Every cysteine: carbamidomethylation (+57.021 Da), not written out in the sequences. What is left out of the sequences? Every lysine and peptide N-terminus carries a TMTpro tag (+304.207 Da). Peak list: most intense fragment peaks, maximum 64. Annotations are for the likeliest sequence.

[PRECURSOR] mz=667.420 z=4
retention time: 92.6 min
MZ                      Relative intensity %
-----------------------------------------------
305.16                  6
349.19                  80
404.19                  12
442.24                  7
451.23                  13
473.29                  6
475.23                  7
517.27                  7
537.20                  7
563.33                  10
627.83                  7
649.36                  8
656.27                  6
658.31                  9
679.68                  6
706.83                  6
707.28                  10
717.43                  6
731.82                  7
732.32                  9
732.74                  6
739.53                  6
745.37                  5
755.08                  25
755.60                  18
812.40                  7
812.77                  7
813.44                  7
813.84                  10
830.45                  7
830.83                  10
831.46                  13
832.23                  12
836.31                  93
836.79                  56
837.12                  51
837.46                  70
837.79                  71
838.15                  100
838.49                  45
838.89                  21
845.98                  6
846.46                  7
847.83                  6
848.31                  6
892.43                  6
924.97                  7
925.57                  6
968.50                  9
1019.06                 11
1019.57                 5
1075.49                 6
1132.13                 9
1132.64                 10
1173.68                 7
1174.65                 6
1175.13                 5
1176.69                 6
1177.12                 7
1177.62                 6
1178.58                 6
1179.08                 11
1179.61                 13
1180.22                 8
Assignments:
m/z 404.19: b1
m/z 451.23: y1
m/z 517.27: b2
m/z 649.36: b9(2+)
m/z 707.28: b10(2+)
m/z 892.43: b13(2+)
m/z 968.50: y11(2+)
m/z 1019.06: y12(2+)
m/z 1132.64: y14(2+)
Putative peptide: VILTSPLIRDELEKK
Assignment confidence: 0.90
Other contenders: nothing close
Modified residues: only the fixed ones; Formula: C103[13C]21H215N23[15N]6O33; Calculated monoisotopic mass: 2665.6564 Da; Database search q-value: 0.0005; Protein: Spermatid perinuclear RNA-binding protein (STRBP, Q96SI9); Location: 162-176; Taxon: Homo sapiens; Stretches of unproven order: S5-R9, E11-E13

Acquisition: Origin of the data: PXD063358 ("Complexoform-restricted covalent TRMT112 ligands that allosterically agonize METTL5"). Derived from Homo sapiens. Sample conditions: strain: Ramos; material: cells; extract: streptavidin enrichment of probe-labelled proteins (protein-directed ABPP); method: TMT multiplex, MS3, Orbitrap; multiplexed conditions: DMSO or competitors FWG-1A, FWG-1B, FWG-2A, FWG-2B (50 µM, 3 h) followed by alkyne probes FWG-3A, FWG-3B, FWG-4A, FWG-4B (10 µM, 1 h); fraction: 10. Proteolysis was carried out with trypsin. Fragmented using CID. Fragment tolerance: 0.5 m/z.